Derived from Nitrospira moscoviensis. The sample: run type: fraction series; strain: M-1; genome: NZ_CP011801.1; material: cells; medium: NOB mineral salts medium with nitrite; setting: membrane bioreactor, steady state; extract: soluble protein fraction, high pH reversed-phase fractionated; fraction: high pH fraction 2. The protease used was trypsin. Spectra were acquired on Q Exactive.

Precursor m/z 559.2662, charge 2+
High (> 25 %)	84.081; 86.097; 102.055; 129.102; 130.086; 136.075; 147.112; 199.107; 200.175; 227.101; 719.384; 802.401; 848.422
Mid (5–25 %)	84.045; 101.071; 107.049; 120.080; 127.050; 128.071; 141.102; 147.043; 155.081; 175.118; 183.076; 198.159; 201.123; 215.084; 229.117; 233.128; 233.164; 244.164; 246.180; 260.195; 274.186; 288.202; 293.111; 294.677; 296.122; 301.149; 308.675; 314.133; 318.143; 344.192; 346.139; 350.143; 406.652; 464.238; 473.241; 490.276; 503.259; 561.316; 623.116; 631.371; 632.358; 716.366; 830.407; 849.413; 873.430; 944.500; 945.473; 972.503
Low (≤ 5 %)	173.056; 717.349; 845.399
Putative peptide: GDPESAAAMLR
ID confidence: secure, 99%
Modified residues: none; Molecular formula: C45H76N14O17S; Monoisotopic mass: 1116.5234 Da; Mass error: -4.9 ppm; Bond coverage: 8 of 10; Source protein: Putative Extracellular ligand-binding receptor (NITMOv2_3703, A0A0K2GGK7); Location: 59-69; Species: Nitrospira moscoviensis; Precursor neutral mass: 1116.518 Da
Annotated peaks: 84.045 (E-18 immonium), 86.097 (L/I immonium), 102.055 (E immonium), 173.056 (b2), 175.118 (y1), 288.202 (y2), 296.122 (internal PES-18), 301.149 (internal SAAA), 314.133 (internal PES), 464.238 (y9-18(2+)), 473.241 (y9(2+)), 490.276 (y4), 561.316 (y5), 632.358 (y6), 719.384 (y7), 830.407 (y8-18), 848.422 (y8), 945.473 (y9)